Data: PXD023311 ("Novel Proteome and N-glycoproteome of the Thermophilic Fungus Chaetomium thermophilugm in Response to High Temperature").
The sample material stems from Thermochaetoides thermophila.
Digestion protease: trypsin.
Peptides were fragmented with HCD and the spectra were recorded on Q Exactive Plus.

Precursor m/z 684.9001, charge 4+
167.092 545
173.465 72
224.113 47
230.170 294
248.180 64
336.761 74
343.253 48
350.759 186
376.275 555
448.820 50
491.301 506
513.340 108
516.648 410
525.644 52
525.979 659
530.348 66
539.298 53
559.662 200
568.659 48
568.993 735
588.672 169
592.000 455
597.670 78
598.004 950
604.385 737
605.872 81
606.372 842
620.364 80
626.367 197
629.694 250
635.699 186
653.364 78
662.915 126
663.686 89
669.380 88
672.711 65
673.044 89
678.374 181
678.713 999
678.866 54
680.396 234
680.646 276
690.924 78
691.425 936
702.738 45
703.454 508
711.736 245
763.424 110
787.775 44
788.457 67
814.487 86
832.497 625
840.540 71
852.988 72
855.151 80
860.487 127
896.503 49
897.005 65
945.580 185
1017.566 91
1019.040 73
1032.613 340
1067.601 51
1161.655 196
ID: (+229.16)-LK(+229.16)PVEADIGH(+57.02)ESIEVLDK(+229.16) (fairly confident)
Elemental formula: C114[13C]12H209N26[15N]3O37
Calculated monoisotopic mass: 2735.5678 Da
Explained intensity: 74%
Bonds covered: 15 of 17
Protein: Succinate dehydrogenase [ubiquinone] flavoprotein subunit, mitochondrial (CTHT_0057970, G0SCP6)
Location: 483-500
Species: Chaetomium thermophilum
Stretches of unproven order: P3-V4, A6-D7
Peak assignments:
| m/z | ion |
|---|---|
| 376.28 | y1 +K(+229.16) |
| 491.30 | y2 +D |
| 604.39 | y3 +L |
| 703.45 | y4 +V |
| 832.50 | y5 +E |
| 945.58 | y6 +I |
| 1032.61 | y7 +S |
| 1161.66 | y8 +E |
| 678.37 | y9^2 +H(+57.02) |
| 763.42 | y11^2 +IG |
| 1019.04 | y16^2 |
| 343.25 | b1 +(+229.16)-L |
| 350.76 | b2^2 +K(+229.16) |
| 448.82 | b4^2 +PV |
| 513.34 | b5^2 +E |
| 606.37 | b7^2 +AD |
| 662.92 | b8^2 +I |
| 691.43 | b9^2 +G |
| 525.98 | b10^3 +H(+57.02) |
| 852.99 | b11^2 +E |
| 568.99 | b11^3 |
| 896.50 | b12^2 +S |
| 598.00 | b12^3 |
| 635.70 | b13^3 +I |
| 1017.57 | b14^2 +E |
| 678.71 | b14^3 |
| 711.74 | b15^3 +V |
| 787.78 | b17^3 +LD |
| 814.49 | y5-H2O |
| 680.40 | precursor-H2O^4 |
| 680.65 | precursor-NH3^4 |
| 230.17 | intact tag |
| 897.01 | b12^2 13C |